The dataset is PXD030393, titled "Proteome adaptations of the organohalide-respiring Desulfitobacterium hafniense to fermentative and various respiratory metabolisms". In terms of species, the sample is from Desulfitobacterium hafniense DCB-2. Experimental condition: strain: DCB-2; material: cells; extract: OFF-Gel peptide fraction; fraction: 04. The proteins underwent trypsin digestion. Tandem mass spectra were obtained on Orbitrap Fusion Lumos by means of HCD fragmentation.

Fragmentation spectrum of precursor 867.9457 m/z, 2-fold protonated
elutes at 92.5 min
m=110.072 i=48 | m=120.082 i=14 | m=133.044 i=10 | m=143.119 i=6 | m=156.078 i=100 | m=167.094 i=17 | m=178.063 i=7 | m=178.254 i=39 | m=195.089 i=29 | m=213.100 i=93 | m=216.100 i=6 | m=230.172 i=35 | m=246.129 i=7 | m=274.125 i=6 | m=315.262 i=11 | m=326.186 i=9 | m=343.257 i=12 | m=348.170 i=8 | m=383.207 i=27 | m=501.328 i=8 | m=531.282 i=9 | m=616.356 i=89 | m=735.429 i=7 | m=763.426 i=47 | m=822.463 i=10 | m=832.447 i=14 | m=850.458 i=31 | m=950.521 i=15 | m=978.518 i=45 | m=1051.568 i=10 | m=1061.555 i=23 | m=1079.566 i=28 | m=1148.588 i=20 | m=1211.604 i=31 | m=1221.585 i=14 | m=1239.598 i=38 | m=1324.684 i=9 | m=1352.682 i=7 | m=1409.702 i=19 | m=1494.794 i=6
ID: [+229.1629]-LGTDFSQTC[+57.0215]IGIGH
Match confidence: 99%
Lower-ranked matches: none close
PTMs: a TMT 6/10/11-plex tag on the N-terminus and carbamidomethylation on C9
Formula: C72[13C]4H120N19[15N]O24S
Calculated monoisotopic mass: 1733.8610 Da
Explained intensity: 88%
Bond coverage: 12 of 13
Taxon: Desulfitobacterium hafniense
Peptide ends: one end was not made by the enzyme
Ions assigned:
m=110.072 i=48 immonium H | m=120.082 i=14 immonium F | m=133.044 i=10 immonium C(cam) | m=143.119 i=6 unassigned | m=156.078 i=100 y1 | m=167.094 i=17 unassigned | m=178.063 i=7 unassigned | m=178.254 i=39 unassigned | m=195.089 i=29 y2-H2O | m=213.100 i=93 y2 | m=216.100 i=6 int SQ | m=230.172 i=35 tag ion | m=246.129 i=7 int C[+57.0215]I-CO | m=274.125 i=6 int C[+57.0215]I | m=315.262 i=11 a1 | m=326.186 i=9 y3 | m=343.257 i=12 b1 | m=348.170 i=8 unassigned | m=383.207 i=27 y4 | m=501.328 i=8 b3 | m=531.282 i=9 unassigned | m=616.356 i=89 b4 | m=735.429 i=7 a5 | m=763.426 i=47 b5 | m=822.463 i=10 a6 | m=832.447 i=14 b6-H2O | m=850.458 i=31 b6 | m=950.521 i=15 a7 | m=978.518 i=45 b7 | m=1051.568 i=10 a8 | m=1061.555 i=23 b8-H2O | m=1079.566 i=28 b8 | m=1148.588 i=20 unassigned | m=1211.604 i=31 a9 | m=1221.585 i=14 b9-H2O | m=1239.598 i=38 b9 | m=1324.684 i=9 a10 | m=1352.682 i=7 b10 | m=1409.702 i=19 b11 | m=1494.794 i=6 unassigned